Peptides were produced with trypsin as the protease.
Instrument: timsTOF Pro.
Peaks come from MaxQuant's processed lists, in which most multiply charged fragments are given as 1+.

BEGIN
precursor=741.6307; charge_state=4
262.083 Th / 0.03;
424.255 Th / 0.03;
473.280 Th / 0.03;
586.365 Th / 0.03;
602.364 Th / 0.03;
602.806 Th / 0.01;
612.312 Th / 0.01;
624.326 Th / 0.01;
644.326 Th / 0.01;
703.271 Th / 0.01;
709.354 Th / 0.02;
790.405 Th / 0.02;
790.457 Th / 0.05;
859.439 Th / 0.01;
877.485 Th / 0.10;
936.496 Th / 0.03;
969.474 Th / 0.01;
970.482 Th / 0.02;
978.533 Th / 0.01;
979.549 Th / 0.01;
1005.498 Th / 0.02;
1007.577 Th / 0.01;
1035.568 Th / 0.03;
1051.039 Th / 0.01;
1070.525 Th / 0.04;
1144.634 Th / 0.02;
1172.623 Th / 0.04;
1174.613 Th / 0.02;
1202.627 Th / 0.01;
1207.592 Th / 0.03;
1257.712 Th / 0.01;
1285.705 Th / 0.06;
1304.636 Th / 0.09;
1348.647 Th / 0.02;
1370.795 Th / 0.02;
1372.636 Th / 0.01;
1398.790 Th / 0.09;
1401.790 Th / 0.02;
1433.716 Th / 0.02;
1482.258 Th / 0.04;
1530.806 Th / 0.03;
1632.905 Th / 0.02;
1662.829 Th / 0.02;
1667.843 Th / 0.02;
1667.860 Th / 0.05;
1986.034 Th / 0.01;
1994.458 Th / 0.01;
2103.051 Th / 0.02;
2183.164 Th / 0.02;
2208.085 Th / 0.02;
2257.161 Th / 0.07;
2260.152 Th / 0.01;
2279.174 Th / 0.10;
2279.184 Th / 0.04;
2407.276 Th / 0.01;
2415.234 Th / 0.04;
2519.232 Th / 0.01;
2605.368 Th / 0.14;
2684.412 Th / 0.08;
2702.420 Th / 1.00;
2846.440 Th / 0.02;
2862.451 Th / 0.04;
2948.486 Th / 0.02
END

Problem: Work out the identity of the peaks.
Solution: y5 = 602.364, y8 +HDD = 969.474, y9 +T = 1070.525, y10 +H = 1207.592, y11 +P = 1304.636, y13 +LL = 1530.806, y14 +H = 1667.860, y20 = 2279.174, y21 +K = 2407.276, y23 +PT = 2605.368, y24 +P = 2702.420, y25 +C[+57.0215] = 2862.451, b2 +TC[+57.0215] = 262.083, b13 = 1433.716, y24-H2O = 2684.412, p++ = 1482.258, PPTK internal = 424.255, PTKPGM internal = 612.312

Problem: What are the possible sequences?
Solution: TC[+57.0215]PPTKPGMLNVHLLPHTHDDVGWLK
How sure: high

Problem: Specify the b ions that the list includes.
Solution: b2 and b13.

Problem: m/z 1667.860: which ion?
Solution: At m/z 1667.860: y14, corresponding to the last 14 residues (HLLPHTHDDVGWLK), charge 1+.

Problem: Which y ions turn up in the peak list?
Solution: y5, y8, y9, y10, y11, y13, y14, y20, y21, y23, y24 and y25.

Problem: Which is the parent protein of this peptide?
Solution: Lysosomal alpha-mannosidase (Man2b1, O09159), residues 54 to 79.